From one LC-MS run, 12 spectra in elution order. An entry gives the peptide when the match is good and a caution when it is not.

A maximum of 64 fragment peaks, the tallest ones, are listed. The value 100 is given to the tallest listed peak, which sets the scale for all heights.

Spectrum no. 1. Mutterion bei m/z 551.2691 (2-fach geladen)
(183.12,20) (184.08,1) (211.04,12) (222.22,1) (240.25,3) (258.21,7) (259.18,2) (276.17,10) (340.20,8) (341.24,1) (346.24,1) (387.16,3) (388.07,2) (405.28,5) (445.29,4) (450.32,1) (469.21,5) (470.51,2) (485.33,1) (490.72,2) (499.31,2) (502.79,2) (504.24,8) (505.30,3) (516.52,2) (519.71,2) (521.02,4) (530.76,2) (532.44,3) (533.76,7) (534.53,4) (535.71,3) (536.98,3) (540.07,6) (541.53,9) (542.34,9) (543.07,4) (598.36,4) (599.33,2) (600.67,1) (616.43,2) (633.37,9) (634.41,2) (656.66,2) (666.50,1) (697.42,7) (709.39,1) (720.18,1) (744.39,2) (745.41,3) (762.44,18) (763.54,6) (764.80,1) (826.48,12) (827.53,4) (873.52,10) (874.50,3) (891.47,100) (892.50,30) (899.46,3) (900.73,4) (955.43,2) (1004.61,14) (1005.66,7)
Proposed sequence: PIEEEVEEK
How sure: 99%
Not ruled out: -
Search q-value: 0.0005
Peak assignments: 276.17 = y2, 405.28 = y3, 504.24 = y4, 633.37 = y5, 762.44 = y6, 891.47 = y7, 1004.61 = y8, 211.04 = b2, 340.20 = b3, 469.21 = b4, 598.36 = b5, 697.42 = b6, 826.48 = b7, 955.43 = b8, 258.21 = y2-18, 387.16 = y3-18, 616.43 = y5-17, 744.39 = y6-18, 745.41 = y6-17, 873.52 = y7-18, 183.12 = a2, 542.34 = p-18(2+), 505.30 = y4 13C, 634.41 = y5 13C, 763.54 = y6 13C, 827.53 = b7 13C, 892.50 = y7 13C, 1005.66 = y8 13C

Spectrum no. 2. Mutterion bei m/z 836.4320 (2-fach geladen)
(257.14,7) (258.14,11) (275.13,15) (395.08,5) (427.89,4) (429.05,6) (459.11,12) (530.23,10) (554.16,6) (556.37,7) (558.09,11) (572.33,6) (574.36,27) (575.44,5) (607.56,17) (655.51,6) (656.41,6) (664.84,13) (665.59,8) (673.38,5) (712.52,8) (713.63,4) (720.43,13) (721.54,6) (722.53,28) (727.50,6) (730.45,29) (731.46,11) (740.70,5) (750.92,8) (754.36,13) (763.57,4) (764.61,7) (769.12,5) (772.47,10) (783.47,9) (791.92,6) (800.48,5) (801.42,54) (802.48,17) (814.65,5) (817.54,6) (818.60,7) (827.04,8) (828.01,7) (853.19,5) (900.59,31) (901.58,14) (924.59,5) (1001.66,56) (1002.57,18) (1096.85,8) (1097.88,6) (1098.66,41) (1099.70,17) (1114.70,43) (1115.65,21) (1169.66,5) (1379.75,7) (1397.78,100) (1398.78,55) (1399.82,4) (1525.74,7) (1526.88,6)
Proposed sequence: VEDN[+0.9840]VLTVARPSDQK
How sure: 98%
Not ruled out: -
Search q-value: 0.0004
Peak assignments: 275.13 = y2, 574.36 = y5, 730.45 = y6, 801.42 = y7, 900.59 = y8, 1001.66 = y9, 1114.70 = y10, 558.09 = y10(2+), 607.56 = y11(2+), 664.84 = y12(2+), 722.53 = y13(2+), 459.11 = b4, 772.47 = b7, 1098.66 = b10, 1397.78 = b13, 1525.74 = b14, 257.14 = y2-18, 258.14 = y2-17, 556.37 = y5-18, 712.52 = y6-18, 783.47 = y7-18, 754.36 = b7-18, 924.59 = b9-18, 1379.75 = b13-18, 530.23 = a5, 575.44 = y5 13C, 713.63 = y6-18 13C, 731.46 = y6 13C, 802.48 = y7 13C, 901.58 = y8 13C, 1002.57 = y9 13C, 1099.70 = b10 13C, 1115.65 = y10 13C, 1398.78 = b13 13C, 1526.88 = b14 13C

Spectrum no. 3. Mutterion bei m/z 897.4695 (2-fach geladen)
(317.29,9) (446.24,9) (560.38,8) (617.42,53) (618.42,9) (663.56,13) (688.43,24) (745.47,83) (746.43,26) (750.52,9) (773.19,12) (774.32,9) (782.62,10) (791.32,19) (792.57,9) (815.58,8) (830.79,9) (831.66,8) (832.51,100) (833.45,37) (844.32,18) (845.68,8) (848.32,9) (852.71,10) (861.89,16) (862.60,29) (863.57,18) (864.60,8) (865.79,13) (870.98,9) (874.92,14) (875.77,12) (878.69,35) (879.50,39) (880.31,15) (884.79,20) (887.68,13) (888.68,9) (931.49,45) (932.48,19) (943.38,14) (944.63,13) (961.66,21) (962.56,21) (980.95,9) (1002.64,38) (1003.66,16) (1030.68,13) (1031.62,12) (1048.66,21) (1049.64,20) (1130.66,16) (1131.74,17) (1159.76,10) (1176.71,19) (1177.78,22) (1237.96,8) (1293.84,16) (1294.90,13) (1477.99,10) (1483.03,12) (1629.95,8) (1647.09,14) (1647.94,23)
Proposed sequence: VIVSTYQ[+0.9840]AVSGAGNEAVK
How sure: 85%
Not ruled out: -
Peak assignments: 317.29 = y3, 446.24 = y4, 560.38 = y5, 617.42 = y6, 688.43 = y7, 745.47 = y8, 832.51 = y9, 931.49 = y10, 1002.64 = y11, 1131.74 = y12, 848.32 = y17(2+), 663.56 = b6, 792.57 = b7, 863.57 = b8, 1177.78 = b12, 1647.94 = b17, 815.58 = y9-17, 1159.76 = b12-18, 1629.95 = b17-18, 618.42 = y6 13C, 746.43 = y8 13C, 833.45 = y9 13C, 864.60 = b8 13C, 932.48 = y10 13C, 1003.66 = y11 13C

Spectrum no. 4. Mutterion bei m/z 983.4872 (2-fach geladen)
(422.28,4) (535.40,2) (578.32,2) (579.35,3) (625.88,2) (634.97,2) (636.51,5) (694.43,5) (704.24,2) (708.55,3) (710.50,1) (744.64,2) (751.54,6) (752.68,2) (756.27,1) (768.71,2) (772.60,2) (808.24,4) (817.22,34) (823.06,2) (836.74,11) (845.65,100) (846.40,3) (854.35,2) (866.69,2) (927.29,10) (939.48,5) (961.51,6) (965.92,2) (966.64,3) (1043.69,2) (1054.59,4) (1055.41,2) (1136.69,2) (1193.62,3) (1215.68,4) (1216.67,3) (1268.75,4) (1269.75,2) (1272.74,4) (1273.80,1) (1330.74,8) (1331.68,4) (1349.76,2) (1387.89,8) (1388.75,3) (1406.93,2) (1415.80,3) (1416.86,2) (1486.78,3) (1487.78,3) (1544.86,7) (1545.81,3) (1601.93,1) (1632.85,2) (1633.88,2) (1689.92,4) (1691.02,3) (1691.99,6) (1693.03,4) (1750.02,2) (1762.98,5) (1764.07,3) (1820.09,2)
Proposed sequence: not identified

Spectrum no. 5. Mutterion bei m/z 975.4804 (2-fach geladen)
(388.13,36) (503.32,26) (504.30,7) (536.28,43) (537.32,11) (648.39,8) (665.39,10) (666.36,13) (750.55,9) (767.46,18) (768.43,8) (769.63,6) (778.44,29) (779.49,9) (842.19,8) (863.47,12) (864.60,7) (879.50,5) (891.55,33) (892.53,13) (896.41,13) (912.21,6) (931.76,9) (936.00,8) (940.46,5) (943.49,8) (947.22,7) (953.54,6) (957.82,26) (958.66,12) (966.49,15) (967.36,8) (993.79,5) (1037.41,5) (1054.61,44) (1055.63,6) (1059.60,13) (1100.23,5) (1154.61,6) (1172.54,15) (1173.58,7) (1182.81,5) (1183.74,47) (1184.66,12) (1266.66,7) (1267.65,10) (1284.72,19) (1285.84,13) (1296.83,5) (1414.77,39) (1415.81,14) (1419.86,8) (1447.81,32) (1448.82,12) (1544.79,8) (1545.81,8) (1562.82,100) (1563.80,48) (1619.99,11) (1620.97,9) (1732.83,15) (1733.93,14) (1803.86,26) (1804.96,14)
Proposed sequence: RTYDEILYETYN[+0.9840]GIAK
How sure: 99%
Not ruled out: -
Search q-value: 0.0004
Peak assignments: 388.13 = y4, 503.32 = y5, 666.36 = y6, 767.46 = y7, 896.41 = y8, 1059.60 = y9, 1172.54 = y10, 1414.77 = y12, 536.28 = b4, 665.39 = b5, 778.44 = b6, 891.55 = b7, 1054.61 = b8, 1183.74 = b9, 1284.72 = b10, 1447.81 = b11, 1562.82 = b12, 1732.83 = b14, 1803.86 = b15, 879.50 = y8-17, 1154.61 = y10-18, 1037.41 = b8-17, 1266.66 = b10-18, 1267.65 = b10-17, 1544.79 = b12-18, 863.47 = a7, 750.55 = a6 or y7-17, 966.49 = p-18(2+), 504.30 = y5 13C, 537.32 = b4 13C, 768.43 = y7 13C, 779.49 = b6 13C, 892.53 = b7 13C, 1055.63 = b8 13C, 1173.58 = y10 13C, 1184.66 = b9 13C, 1415.81 = y12 13C, 1448.82 = b11 13C, 1545.81 = b12-18 13C, 1563.80 = b12 13C, 1733.93 = b14 13C, 1804.96 = b15 13C

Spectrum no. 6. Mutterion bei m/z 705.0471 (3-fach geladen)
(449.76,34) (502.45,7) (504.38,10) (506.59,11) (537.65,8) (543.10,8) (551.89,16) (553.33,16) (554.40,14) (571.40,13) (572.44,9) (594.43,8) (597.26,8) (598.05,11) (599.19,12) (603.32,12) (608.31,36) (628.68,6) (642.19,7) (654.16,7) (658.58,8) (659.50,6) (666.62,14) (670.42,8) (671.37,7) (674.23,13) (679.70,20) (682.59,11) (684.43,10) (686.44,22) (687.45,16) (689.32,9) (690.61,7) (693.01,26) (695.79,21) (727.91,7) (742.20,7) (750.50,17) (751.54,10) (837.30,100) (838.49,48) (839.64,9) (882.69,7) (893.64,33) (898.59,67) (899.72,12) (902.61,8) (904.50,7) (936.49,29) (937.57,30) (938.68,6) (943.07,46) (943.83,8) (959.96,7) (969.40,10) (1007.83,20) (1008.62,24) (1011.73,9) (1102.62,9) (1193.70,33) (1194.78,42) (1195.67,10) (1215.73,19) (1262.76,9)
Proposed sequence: VEVIGC[+57.0215]SR[+0.9840]SLLPDPVETLK
How sure: 35%
Not ruled out: -
Peak assignments: 686.44 = y6, 898.59 = y8, 449.76 = y8(2+), 1011.73 = y9, 506.59 = y9(2+), 837.30 = y15(2+), 893.64 = y16(2+), 943.07 = y17(2+), 1007.83 = y18(2+), 658.58 = b6, 902.61 = b8, 1102.62 = b10, 551.89 = b10(2+), 1215.73 = b11, 608.31 = b11(2+), 571.40 = y5-18, 899.72 = y8 13C

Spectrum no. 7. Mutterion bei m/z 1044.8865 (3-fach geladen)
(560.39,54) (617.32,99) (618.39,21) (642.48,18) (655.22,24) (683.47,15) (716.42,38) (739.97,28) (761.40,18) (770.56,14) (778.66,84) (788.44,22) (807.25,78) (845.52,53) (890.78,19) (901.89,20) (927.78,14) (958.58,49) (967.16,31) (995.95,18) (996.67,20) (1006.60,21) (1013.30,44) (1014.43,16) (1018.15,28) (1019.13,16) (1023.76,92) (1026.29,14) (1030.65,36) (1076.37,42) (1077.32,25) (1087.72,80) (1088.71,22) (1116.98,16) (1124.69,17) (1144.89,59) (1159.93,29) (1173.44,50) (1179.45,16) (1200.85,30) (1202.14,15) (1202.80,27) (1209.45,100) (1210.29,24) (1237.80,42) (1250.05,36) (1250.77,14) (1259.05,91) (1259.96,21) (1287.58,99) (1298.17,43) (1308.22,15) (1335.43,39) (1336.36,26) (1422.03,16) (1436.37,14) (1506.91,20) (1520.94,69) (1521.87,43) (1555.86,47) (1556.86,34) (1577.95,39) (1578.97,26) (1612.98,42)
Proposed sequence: [+57.0215]-LVLNVGYSHPVEIVPEEGIEIEVPSQTK
How sure: 10%
Not ruled out: LVLNVGYSH[+57.0215]PVEIVPEEGIEIEVPSQTK (confidence 10%); LVLNVGYSHPVE[+57.0215]IVPEEGIEIEVPSQTK (confidence 10%)
Peak assignments (top candidate): 560.39 = y5, 788.44 = y7, 1030.65 = y9, 1200.85 = y11, 1555.86 = y14, 778.66 = y14(2+), 683.47 = b12(2+), 739.97 = b13(2+), 1577.95 = b14, 967.16 = b17(2+), 995.95 = b18(2+), 1116.98 = b20(2+), 1173.44 = b21(2+), 1237.80 = b22(2+), 1287.58 = b23(2+), 642.48 = y6-17, 770.56 = y7-18, 1556.86 = y14 13C, 1578.97 = b14 13C

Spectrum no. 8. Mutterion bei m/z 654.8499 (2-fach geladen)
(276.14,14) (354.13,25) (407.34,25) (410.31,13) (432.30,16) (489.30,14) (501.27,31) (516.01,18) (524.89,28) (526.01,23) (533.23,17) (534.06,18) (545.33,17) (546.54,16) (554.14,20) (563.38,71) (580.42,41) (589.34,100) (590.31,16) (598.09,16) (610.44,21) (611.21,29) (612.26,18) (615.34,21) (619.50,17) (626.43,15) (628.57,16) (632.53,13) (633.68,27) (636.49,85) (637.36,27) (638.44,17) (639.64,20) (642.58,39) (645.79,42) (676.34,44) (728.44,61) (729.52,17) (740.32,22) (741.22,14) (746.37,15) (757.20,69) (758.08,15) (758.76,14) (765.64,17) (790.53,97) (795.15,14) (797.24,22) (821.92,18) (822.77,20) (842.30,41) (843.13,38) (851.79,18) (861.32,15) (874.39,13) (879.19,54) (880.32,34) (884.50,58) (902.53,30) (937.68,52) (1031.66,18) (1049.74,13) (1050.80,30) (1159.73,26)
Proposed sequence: EELFNLRFQL
How sure: 99%
Not ruled out: -
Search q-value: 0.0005 | Specificity: one end was not made by the enzyme
Peak assignments: 407.34 = y3, 563.38 = y4, 676.34 = y5, 790.53 = y6, 937.68 = y7, 1050.80 = y8, 746.37 = b6, 902.53 = b7, 1049.74 = b8, 589.34 = b9(2+), 545.33 = y4-18, 354.13 = b3-18, 501.27 = b4-18, 615.34 = b5-18, 728.44 = b6-18, 884.50 = b7-18, 1031.66 = b8-18, 1159.73 = b9-18, 645.79 = p-18(2+), 729.52 = b6-18 13C

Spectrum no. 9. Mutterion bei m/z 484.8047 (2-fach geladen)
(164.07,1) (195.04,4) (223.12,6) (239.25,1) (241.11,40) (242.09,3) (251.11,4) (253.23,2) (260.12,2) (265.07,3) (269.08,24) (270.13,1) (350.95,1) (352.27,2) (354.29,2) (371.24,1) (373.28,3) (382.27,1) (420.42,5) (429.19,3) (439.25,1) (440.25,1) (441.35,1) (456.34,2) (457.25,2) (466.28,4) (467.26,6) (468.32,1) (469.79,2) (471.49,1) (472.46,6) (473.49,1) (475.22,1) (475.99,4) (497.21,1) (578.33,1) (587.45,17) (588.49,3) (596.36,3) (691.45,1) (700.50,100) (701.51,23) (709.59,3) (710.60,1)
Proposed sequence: [+26.0157]-EILDVIIK
How sure: 75%
Not ruled out: -
Peak assignments: 260.12 = y2, 373.28 = y3, 472.46 = y4, 587.45 = y5, 700.50 = y6, 269.08 = b2, 596.36 = b5, 709.59 = b6, 251.11 = b2-18, 241.11 = a2, 354.29 = a3, 475.99 = p-18(2+), 473.49 = y4 13C, 588.49 = y5 13C, 701.51 = y6 13C, 710.60 = b6 13C

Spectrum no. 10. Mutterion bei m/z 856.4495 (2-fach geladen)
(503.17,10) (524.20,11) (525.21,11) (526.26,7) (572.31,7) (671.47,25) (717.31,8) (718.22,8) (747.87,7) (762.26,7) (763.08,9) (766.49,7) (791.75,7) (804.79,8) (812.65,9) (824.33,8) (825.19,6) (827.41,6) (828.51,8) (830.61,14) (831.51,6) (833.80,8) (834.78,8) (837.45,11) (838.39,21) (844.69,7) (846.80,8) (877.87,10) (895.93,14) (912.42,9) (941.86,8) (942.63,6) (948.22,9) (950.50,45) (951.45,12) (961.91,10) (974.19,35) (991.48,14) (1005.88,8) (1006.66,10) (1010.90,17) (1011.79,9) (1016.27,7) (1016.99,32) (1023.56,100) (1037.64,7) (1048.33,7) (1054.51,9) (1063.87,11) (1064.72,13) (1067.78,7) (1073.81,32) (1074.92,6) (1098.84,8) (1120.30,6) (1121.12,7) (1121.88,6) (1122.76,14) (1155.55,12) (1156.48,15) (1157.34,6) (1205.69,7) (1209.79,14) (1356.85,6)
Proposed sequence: [+26.0157]-SELFSVPYFIENLK
How sure: 30%
Not ruled out: -
Peak assignments: 1023.56 = y8, 1122.76 = y9, 1356.85 = y11, 1006.66 = y8-17, 572.31 = b5-18, 671.47 = b6-18, 503.17 = b4 or y4, 1209.79 = y10 or b10

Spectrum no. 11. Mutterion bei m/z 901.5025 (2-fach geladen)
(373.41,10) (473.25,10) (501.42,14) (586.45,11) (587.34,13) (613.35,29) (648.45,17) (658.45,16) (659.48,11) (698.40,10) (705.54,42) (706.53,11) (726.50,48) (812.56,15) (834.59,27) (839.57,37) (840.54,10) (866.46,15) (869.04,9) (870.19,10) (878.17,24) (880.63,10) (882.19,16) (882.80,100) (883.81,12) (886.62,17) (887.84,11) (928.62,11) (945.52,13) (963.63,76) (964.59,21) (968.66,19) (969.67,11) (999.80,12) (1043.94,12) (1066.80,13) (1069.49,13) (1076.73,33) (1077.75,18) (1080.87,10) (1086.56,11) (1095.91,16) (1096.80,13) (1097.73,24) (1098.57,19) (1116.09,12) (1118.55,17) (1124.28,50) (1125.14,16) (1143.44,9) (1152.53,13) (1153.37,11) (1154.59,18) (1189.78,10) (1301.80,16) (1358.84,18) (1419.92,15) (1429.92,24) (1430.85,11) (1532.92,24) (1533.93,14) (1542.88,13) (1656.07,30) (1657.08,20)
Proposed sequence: [+57.0215]-IVLDDLIEEGFGALIK
How sure: 75%
Not ruled out: -
Peak assignments: 373.41 = y3, 501.42 = y5, 648.45 = y6, 705.54 = y7, 834.59 = y8, 963.63 = y9, 1076.73 = y10, 1189.78 = y11, 1419.92 = y13, 1532.92 = y14, 613.35 = b5, 726.50 = b6, 839.57 = b7, 968.66 = b8, 1097.73 = b9, 1154.59 = b10, 1301.80 = b11, 1358.84 = b12, 1429.92 = b13, 1542.88 = b14, 1656.07 = b15, 706.53 = y7 13C, 840.54 = b7 13C, 964.59 = y9 13C, 969.67 = b8 13C, 1077.75 = y10 13C, 1098.57 = b9 13C, 1430.85 = b13 13C, 1533.93 = y14 13C, 1657.08 = b15 13C

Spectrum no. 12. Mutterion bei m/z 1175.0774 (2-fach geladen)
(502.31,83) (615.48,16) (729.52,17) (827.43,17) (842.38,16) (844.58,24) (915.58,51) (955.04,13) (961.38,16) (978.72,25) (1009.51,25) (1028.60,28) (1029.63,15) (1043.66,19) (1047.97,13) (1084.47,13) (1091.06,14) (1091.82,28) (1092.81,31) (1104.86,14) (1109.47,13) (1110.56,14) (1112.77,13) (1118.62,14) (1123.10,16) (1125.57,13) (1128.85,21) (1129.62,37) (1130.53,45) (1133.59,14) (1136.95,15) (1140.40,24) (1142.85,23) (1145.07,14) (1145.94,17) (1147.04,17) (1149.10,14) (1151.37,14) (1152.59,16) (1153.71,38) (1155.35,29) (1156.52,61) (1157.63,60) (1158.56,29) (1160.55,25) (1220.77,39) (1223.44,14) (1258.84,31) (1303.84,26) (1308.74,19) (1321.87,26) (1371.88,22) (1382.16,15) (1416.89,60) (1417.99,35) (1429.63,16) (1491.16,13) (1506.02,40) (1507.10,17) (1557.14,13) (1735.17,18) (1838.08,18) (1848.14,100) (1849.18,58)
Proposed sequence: [+26.0157]-NLEEPQQLLETLADNLPEQE
How sure: 75%
Not ruled out: -
Peak assignments: 502.31 = y4, 615.48 = y5, 729.52 = y6, 844.58 = y7, 915.58 = y8, 1028.60 = y9, 1129.62 = y10, 1258.84 = y11, 1371.88 = y12, 1838.08 = y16, 978.72 = b8, 1091.82 = b9, 1220.77 = b10, 1321.87 = b11, 1506.02 = b13, 1735.17 = b15, 1848.14 = b16, 827.43 = y7-17, 1303.84 = b11-18, 1416.89 = b12-18, 1029.63 = y9 13C, 1417.99 = b12-18 13C, 1507.10 = b13 13C, 1849.18 = b16 13C

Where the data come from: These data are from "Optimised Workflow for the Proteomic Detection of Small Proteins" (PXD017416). Material from Bacillus subtilis subsp. subtilis str. 168 was analysed. Sample details: strain: 168 trp+; material: cells (intracellular proteins); extract: Lys-C digest; method: LTQ Orbitrap Elite, CID. These are CID spectra. MS2 resolution: low (0.5 m/z tolerance).